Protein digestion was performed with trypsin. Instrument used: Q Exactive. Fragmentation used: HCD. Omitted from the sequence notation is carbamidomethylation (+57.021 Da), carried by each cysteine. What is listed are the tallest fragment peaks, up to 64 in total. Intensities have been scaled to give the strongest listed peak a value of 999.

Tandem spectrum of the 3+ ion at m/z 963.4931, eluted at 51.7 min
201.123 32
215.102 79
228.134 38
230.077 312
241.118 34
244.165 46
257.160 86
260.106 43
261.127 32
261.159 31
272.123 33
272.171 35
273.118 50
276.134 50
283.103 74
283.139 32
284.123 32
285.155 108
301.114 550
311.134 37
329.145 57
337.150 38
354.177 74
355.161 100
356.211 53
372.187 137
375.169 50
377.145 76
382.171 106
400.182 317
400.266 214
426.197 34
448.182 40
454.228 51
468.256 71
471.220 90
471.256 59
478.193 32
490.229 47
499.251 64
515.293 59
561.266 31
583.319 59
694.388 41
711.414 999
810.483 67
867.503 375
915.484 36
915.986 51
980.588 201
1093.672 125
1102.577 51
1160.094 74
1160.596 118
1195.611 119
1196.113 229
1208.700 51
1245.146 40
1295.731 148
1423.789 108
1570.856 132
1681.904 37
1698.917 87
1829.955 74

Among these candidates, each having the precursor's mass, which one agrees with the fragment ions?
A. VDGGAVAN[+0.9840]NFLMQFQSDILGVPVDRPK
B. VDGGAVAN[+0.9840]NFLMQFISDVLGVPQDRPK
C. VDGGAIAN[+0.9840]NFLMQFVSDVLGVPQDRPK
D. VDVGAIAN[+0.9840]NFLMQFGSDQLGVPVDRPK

Option A: VDGGAVAN[+0.9840]NFLMQFQSDILGVPVDRPK. Tally of matched b and y ions: 25 for A, 17 for B, 8 for C and 9 for D.

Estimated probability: 0.90
Next best: VDGGAVANN[+0.9840]FLMQFQSDILGVPVDRPK (0.05)
Fragment assignments, assuming the first: 711.414: y6, 301.114: int AN[+0.9840]N, 867.503: y8, 400.182: b5, 230.077: int N[+0.9840]N, 1196.113: y21 2+ isotope, 400.266: y3, 980.588: y9, 1295.731: y12, 372.187: a5, 1570.856: y14, 1093.672: y10, 1195.611: y21 2+, 1160.596: y20 2+ isotope, 285.155: int GGAV, 1423.789: y13, 382.171: b5-H2O, 1698.917: y15, 215.102: b2, 377.145: int N[+0.9840]NF, 1160.094: y20 2+, 1829.955: y16, 468.256: int PVDR, 810.483: y7, 499.251: b6, 515.293: y4, 471.256: a6, 329.145: b4, 356.211: y6 2+, 1208.700: y11, 915.986: y16 2+ isotope, 1102.577: y19 2+, 276.134: int QF, 490.229: int N[+0.9840]NFL, 244.165: y2, 260.106: int MQ, 694.388: y6-NH3, 1245.146: y22 2+, 448.182: int AN[+0.9840]NF, 228.134: int GAV, 311.134: b4-H2O, 915.484: y16 2+, 272.123: b3, 478.193: int FQSD, 261.159: int FL